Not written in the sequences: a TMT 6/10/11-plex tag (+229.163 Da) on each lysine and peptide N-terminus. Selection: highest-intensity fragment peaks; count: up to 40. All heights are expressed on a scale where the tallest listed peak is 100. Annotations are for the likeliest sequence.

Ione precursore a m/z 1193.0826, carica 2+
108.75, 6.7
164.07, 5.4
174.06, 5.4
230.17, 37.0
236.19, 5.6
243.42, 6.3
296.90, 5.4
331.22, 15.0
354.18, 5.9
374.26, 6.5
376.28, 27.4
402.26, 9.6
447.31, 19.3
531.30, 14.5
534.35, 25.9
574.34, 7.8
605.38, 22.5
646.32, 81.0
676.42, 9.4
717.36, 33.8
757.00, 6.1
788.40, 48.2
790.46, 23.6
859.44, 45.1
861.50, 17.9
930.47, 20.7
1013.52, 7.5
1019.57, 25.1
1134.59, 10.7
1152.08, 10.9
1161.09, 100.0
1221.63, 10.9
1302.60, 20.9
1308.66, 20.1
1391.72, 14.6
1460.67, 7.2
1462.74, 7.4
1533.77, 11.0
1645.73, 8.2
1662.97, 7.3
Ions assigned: 230.17 [whole tag], 331.22 [b1], 374.26 [a2], 376.28 [y1], 402.26 [b2], 447.31 [y2], 531.30 [b3], 534.35 [y3], 605.38 [y4], 646.32 [b4], 676.42 [y5], 717.36 [b5], 788.40 [b6], 790.46 [y7], 859.44 [b7], 861.50 [y8], 930.47 [b8], 1013.52 [b9-CH4SO], 1019.57 [y10], 1134.59 [y11], 1161.09 [p-CH4SO^2+], 1221.63 [y12], 1302.60 [b12-CH4SO], 1308.66 [y13], 1460.67 [b14-CH4SO], 1462.74 [y15-CH4SO], 1533.77 [y16-CH4SO]
Best candidate: TAEDAAAAM(+15.99)SSDSAAGGAASAK
Match probability: 99%
Modified residues: oxidation on M9
Protein: RNA-binding protein 47 (RBM47, Q9XSR3)
Observed mass: 2384.151 Da

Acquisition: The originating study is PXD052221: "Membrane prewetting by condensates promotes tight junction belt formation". Organism of origin: Canis lupus familiaris. Proteins were proteolysed with trypsin. Instrument for these spectra: Orbitrap Fusion Lumos.